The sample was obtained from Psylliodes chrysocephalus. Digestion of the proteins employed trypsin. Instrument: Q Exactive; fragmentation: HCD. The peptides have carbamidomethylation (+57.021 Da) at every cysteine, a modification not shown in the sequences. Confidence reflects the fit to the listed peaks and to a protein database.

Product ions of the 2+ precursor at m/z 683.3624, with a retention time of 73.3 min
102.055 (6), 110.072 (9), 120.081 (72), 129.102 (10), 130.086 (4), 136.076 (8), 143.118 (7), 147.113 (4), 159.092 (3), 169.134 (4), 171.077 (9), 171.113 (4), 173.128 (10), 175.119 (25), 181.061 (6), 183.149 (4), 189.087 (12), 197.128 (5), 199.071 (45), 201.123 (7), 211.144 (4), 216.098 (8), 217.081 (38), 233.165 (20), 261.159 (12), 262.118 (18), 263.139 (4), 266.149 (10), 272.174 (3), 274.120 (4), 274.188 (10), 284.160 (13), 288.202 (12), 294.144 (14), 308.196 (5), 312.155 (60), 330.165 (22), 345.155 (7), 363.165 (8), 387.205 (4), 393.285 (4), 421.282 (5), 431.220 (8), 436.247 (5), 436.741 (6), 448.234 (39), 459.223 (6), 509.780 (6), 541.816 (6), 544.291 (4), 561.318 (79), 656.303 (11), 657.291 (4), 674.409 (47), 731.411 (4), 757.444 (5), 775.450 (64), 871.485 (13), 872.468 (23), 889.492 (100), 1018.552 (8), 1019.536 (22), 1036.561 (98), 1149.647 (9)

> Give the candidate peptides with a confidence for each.
1. ESIFNTILCIR, probability 99%

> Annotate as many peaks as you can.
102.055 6 a1
110.072 9 ?
120.081 72 Imm-F
129.102 10 ?
130.086 4 ?
136.076 8 ?
143.118 7 ?
147.113 4 ?
159.092 3 ?
169.134 4 ?
171.077 9 ?
171.113 4 ?
173.128 10 internal SI-28
175.119 25 y1
181.061 6 ?
183.149 4 ?
189.087 12 a2
197.128 5 ?
199.071 45 b2-18
201.123 7 internal SI
211.144 4 ?
216.098 8 internal NT
217.081 38 b2
233.165 20 internal IF-28
261.159 12 internal IF
262.118 18 internal FN
263.139 4 ?
266.149 10 ?
272.174 3 ?
274.120 4 internal LC
274.188 10 ?
284.160 13 ?
288.202 12 y2
294.144 14 ?
308.196 5 ?
312.155 60 b3-18
330.165 22 b3
345.155 7 internal FNT-18
363.165 8 internal FNT
387.205 4 internal ILC
393.285 4 ?
421.282 5 ?
431.220 8 ?
436.247 5 y7-18^2
436.741 6 y7-17^2
448.234 39 y3
459.223 6 b4-18
509.780 6 y8-18^2
541.816 6 ?
544.291 4 y4-17
561.318 79 y4
656.303 11 ?
657.291 4 ?
674.409 47 ?
731.411 4 ?
757.444 5 y6-18
775.450 64 y6
871.485 13 y7-18
872.468 23 y7-17
889.492 100 y7
1018.552 8 y8-18
1019.536 22 y8-17
1036.561 98 y8
1149.647 9 y9